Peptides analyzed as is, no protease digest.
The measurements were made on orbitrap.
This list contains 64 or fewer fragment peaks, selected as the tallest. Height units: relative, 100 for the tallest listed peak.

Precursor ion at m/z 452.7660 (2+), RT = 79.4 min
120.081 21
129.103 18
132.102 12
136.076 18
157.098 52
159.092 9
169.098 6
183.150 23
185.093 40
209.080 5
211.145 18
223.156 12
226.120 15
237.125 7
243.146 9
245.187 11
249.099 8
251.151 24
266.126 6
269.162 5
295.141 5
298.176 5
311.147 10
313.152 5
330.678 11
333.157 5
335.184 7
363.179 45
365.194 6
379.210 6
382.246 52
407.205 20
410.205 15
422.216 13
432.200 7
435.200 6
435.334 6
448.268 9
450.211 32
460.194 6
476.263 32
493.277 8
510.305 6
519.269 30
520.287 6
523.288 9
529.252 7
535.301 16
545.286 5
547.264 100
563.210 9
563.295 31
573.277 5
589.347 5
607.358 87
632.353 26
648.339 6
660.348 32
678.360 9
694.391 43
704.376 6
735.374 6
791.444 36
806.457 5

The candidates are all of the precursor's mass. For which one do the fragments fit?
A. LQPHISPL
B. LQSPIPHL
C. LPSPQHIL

Option C.

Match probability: 99%
Interpreted peaks: 132.102: y1, 245.187: y2, 382.246: y3, 510.305: y4, 607.358: y5, 694.391: y6, 791.444: y7, 211.145: b2, 298.176: b3, 523.288: b5, 660.348: b6, 330.678: b6++, 493.277: y4-NH3, 183.150: a2, 632.353: a6, 295.141: int(SPQ-H2O), 313.152: int(SPQ), 363.179: int(PQH), 379.210: int(QHI), 410.205: int(PSPQ), 450.211: int(SPQH), 476.263: int(PQHI), 547.264: int(PSPQH)